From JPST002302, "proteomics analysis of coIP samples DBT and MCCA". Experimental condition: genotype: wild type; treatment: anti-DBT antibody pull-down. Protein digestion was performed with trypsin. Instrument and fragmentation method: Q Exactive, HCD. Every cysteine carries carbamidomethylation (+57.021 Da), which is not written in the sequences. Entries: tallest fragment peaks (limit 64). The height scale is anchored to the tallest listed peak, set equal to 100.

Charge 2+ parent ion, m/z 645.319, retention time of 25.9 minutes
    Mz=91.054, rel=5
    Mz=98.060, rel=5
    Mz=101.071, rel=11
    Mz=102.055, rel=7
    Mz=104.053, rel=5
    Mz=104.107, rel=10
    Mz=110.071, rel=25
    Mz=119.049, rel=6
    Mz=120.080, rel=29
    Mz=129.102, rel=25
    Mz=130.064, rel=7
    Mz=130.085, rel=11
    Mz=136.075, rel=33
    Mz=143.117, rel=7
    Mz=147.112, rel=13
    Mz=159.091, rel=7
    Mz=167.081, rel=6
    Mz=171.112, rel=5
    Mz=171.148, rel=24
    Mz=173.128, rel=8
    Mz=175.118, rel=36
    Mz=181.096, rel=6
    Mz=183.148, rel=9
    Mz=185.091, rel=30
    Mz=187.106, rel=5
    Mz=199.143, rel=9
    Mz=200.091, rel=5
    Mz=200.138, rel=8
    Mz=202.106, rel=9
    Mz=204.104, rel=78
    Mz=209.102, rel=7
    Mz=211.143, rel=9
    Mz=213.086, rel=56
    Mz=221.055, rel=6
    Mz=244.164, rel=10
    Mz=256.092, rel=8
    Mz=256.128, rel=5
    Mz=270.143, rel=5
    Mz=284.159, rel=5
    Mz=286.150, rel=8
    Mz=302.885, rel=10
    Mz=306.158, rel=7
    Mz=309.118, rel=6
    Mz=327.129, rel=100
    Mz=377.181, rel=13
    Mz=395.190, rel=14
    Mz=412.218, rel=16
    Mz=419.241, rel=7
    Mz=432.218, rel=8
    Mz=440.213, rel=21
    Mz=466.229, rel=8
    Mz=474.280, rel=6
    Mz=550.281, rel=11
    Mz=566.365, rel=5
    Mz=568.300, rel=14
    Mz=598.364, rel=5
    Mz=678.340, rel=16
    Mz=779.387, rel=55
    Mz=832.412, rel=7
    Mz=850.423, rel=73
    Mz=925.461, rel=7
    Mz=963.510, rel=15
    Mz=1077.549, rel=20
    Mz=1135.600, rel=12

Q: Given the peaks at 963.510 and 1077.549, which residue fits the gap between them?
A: The distance between the peaks is 114.039, which fits the residue mass of asparagine (N), 114.043.

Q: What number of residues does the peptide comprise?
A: 11 residues in total.

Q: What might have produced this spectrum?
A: [Delta:H(2)C(2)]-ADNLATQMLMR
Confidence: 85%

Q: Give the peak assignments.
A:
- 175.118: y1 +R
- 306.158: y2 +M
- 419.241: y3 +L
- 550.281: y4 +M
- 678.340: y5 +Q
- 779.387: y6 +T
- 850.423: y7 +A
- 963.510: y8 +L
- 1077.549: y9 +N
- 98.060: b1 +[Delta:H(2)C(2)]-A
- 213.086: b2 +D
- 327.129: b3 +N
- 440.213: b4 +L
- 832.412: y7-H2O
- 309.118: b3-H2O
- 185.091: a2
- 412.218: a4
- 101.071: imm. Q
- 104.053: imm. M